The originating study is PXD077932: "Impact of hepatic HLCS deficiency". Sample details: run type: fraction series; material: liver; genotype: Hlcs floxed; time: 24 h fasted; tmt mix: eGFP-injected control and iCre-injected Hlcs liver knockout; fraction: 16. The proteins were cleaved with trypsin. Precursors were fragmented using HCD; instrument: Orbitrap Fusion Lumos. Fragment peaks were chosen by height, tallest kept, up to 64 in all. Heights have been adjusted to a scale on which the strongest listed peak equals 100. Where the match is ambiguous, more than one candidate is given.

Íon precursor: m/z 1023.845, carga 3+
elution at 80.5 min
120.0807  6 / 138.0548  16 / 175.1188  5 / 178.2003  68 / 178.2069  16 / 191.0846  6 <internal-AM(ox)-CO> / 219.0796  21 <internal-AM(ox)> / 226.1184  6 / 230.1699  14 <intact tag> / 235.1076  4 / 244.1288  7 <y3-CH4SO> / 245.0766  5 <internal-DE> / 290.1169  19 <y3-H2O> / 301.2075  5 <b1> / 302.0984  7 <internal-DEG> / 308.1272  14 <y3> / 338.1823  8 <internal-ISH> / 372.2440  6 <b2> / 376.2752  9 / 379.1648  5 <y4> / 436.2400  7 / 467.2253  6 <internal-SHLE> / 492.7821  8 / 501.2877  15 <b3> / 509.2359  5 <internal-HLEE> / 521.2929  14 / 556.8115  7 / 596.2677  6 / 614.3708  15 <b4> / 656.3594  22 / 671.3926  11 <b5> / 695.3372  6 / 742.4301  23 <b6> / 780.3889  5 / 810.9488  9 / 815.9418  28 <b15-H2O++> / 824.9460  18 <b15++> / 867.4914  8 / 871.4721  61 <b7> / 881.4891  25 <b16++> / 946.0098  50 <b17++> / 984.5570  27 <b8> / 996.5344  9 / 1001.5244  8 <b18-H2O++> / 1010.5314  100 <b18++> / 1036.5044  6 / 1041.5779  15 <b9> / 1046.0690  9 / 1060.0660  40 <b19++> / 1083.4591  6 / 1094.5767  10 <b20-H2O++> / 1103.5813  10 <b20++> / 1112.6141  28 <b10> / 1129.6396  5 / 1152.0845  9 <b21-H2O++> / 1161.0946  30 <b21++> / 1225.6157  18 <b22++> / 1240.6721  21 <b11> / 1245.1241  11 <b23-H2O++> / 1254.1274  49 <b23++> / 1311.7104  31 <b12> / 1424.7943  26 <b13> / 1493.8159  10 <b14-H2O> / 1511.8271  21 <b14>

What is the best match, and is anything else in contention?
(tmt)-AAELGAELGAQAISHLEEVSDEGIAAM(ox)AA, 0.99

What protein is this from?
Probable imidazolonepropionase (Amdhd1, Q9DBA8), residues 269 to 297.

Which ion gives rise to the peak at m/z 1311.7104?
m/z 1311.7104 is b12: the first 12 residues (AAELGAELGAQA), charge 1+.

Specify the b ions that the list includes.
b1, b2, b3, b4, b5, b6, b7, b8, b9, b10, b11, b12, b13, b14, b15, b16, b17, b18, b19, b20, b21, b22 and b23.